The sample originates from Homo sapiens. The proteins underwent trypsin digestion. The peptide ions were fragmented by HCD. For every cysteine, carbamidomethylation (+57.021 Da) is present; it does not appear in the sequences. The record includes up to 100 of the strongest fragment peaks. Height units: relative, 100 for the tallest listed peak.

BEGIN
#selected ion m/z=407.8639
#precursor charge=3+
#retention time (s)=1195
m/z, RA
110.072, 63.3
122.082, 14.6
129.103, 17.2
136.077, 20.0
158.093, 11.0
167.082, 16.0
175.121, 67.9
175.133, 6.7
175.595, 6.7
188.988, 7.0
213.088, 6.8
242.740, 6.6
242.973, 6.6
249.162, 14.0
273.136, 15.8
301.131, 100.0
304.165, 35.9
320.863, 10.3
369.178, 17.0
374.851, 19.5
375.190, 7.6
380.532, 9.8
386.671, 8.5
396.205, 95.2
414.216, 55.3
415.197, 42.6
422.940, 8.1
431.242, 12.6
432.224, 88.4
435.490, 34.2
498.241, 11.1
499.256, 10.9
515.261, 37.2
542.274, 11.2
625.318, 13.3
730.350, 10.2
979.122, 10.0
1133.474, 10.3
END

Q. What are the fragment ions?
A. y1 +R = 175.121; y2 +E = 304.165; y3 +Q = 432.224; b2 +HY = 301.131; b3 +I = 414.216; b4 +Q = 542.274; y1-NH3 = 158.093; y3-NH3 = 415.197; y4-CH4SO = 515.261; b3-H2O = 396.205; b5-H2O = 625.318; a2 = 273.136; H immonium = 110.072; Y immonium = 136.077

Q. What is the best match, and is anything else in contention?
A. HYIQTM(ox)QER
Confidence: 99%

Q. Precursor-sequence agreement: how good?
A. The deviation from the calculated m/z of 407.8609 is +7.4 ppm.

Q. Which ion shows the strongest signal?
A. m/z 301.131 is assigned as b2, that is, the first 2 residues (HY), charge 1+.